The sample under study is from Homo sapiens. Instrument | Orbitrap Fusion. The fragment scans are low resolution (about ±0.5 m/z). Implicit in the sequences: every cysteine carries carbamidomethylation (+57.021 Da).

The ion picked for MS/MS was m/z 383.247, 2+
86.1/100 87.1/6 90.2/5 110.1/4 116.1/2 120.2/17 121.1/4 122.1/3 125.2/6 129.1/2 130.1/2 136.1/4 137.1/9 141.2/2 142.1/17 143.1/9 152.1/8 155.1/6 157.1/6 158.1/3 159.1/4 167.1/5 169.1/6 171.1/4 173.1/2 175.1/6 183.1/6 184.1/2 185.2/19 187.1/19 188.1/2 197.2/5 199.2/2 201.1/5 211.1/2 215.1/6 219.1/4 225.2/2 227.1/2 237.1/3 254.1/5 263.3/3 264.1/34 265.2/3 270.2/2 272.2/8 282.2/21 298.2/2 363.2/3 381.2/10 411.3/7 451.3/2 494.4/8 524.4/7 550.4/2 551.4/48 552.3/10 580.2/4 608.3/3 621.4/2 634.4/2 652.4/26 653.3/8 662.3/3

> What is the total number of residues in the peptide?
7 residues in total.

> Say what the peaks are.
185.2 (y1), 282.2 (y2), 381.2 (y3), 494.4 (y4), 551.4 (y5), 652.4 (y6), 215.1 (b2), 272.2 (b3), 167.1 (y1-H2O), 264.1 (y2-H2O), 363.2 (y3-H2O), 634.4 (y6-H2O), 197.2 (b2-H2O), 254.1 (b3-H2O), 187.1 (a2), 552.3 (y5 iso1), 653.3 (y6 iso1)

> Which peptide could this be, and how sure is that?
LTGLVPR[Label:13C(6)15N(4)]
Estimated confidence: confident

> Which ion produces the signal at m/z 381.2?
Peak at m/z 381.2, assigned y3: the last 3 residues (VPR), charge 1+.

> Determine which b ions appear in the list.
b2 and b3.

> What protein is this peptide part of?
MICAL-like protein 2 (MICALL2, Q8IY33), residues 252 to 258.

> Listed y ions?
y1, y2, y3, y4, y5 and y6.